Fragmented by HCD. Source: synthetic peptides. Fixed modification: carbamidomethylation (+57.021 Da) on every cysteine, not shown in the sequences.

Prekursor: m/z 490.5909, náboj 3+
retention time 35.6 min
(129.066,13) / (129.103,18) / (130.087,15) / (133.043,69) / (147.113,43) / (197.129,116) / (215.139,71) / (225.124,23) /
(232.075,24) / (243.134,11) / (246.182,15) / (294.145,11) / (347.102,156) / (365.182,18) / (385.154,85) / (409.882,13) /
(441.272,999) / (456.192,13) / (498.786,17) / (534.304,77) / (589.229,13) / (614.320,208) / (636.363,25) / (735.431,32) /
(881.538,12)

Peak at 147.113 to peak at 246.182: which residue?
That is a gap of 99.069, so it matches valine (V) (residue mass 99.068).

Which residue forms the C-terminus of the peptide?
Lysine, K.

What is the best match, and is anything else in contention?
EICADPRVPWVK (prob. 99%)

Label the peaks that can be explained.
| m/z | ion |
|---|---|
| 129.103 | y1-H2O |
| 130.087 | y1-NH3 |
| 133.043 | immonium C(cam) |
| 147.113 | y1 |
| 197.129 | int(VP) |
| 215.139 | a2 |
| 225.124 | b2-H2O |
| 232.075 | int(CA) |
| 243.134 | b2 |
| 246.182 | y2 |
| 347.102 | int(CAD) |
| 385.154 | b3-H2O |
| 409.882 | y10³⁺ |
| 441.272 | y7²⁺ |
| 456.192 | b4-H2O |
| 498.786 | y8²⁺ |
| 534.304 | y9²⁺ |
| 589.229 | b5 |
| 614.320 | y10²⁺ |
| 636.363 | int(PRVPW) |
| 735.431 | int(PRVPWV) |
| 881.538 | y7 |